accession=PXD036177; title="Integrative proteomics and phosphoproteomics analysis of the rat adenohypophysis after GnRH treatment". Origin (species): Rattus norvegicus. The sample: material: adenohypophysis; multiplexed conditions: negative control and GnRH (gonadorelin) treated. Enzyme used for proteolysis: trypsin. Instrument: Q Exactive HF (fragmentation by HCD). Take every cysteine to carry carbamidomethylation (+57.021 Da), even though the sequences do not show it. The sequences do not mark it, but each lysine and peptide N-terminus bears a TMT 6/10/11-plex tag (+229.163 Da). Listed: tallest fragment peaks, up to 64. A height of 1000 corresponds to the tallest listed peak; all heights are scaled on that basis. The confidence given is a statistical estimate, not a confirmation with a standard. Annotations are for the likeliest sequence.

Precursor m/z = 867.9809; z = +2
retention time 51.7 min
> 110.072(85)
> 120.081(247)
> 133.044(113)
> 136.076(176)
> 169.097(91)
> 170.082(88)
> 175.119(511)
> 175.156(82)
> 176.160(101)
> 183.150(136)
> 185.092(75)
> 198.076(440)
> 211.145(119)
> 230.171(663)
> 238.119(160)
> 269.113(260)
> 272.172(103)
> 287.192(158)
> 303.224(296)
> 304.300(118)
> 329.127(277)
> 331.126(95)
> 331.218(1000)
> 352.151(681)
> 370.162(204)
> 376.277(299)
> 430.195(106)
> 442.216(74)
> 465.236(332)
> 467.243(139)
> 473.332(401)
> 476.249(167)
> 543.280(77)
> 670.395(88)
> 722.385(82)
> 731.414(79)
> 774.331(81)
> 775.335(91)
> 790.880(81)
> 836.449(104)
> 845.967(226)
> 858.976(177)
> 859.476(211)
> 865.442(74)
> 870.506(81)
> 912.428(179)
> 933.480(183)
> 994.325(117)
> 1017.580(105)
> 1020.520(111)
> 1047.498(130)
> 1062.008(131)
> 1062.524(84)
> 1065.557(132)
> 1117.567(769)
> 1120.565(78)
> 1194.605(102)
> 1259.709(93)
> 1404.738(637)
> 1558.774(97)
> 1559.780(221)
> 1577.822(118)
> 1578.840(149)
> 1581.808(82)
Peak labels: [(120.081, "immonium F"), (175.119, "y1"), (230.171, "whole tag"), (303.224, "a1"), (331.218, "b1"), (476.249, "y4"), (670.395, "b4"), (858.976, "p-H2O++"), (859.476, "p-H2O++ M+1"), (865.442, "y7"), (870.506, "b6"), (1017.580, "b7"), (1065.557, "y9"), (1194.605, "y10"), (1259.709, "b9"), (1404.738, "y12")]
Top hit: TPIESLFIEATER
Posterior probability: 99%
Alternatives: none
Mods: only the fixed ones
Share of listed intensity explained: 36%
Cleavages seen: 7 of 12
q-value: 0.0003
Taxon: Rattus norvegicus